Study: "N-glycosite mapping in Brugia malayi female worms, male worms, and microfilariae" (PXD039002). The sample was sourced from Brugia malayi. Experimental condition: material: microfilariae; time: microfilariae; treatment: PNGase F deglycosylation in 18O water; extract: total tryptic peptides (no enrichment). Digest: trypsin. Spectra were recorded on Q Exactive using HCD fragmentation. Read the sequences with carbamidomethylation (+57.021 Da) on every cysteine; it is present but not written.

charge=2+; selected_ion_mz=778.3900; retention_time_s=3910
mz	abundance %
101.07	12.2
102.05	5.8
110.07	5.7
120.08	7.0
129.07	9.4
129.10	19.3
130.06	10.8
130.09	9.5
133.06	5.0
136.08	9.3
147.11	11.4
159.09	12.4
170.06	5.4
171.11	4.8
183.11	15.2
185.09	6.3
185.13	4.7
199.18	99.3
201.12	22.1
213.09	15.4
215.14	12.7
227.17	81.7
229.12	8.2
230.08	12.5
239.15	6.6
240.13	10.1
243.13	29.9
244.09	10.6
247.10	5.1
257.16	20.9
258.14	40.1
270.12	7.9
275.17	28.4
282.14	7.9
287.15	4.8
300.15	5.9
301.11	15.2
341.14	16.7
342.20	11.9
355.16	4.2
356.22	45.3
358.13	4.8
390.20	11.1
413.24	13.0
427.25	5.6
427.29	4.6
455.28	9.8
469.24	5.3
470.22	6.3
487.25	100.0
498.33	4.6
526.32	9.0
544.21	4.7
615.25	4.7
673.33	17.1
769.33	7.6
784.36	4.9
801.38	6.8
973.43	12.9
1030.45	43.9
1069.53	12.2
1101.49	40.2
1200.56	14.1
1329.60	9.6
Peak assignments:
- imm Q, 101.07
- imm E, 102.05
- int AG, 129.07
- y1-H2O, 129.10
- y1-NH3, 130.09
- y1, 147.11
- imm W, 159.09
- int VA, 171.11
- int PD-CO, 185.09
- a2, 199.18
- int EV-CO, 201.12
- int PD, 213.09
- int LE-CO, 215.14
- b2, 227.17
- int EV, 229.12
- int GGD, 230.08
- int LE, 243.13
- int DQ, 244.09
- y2-H2O, 257.16
- y2-NH3, 258.14
- y2, 275.17
- int EVA-H2O, 282.14
- int EVA, 300.15
- int GDQ, 301.11
- int PDQ, 341.14
- int LEV, 342.20
- b3, 356.22
- int GGDQ, 358.13
- y3, 390.20
- int LEVA, 413.24
- a4, 427.29
- b4, 455.28
- y4-H2O, 469.24
- y4-NH3, 470.22
- y4, 487.25
- a5, 498.33
- b5, 526.32
- y5, 673.33
- y6-NH3, 784.36
- y6, 801.38
- y8, 973.43
- y9, 1030.45
- b10, 1069.53
- y10, 1101.49
- y11, 1200.56
- y12, 1329.60
Potential peptides:
1. ILEVAGGDQWPDQK, confident
Elemental formula: C69H106N18O23
Calculated mass: 1554.7678 Da
Explained intensity: 88%
Backbone bonds with an ion: 11 of 13
Organism: Brugia malayi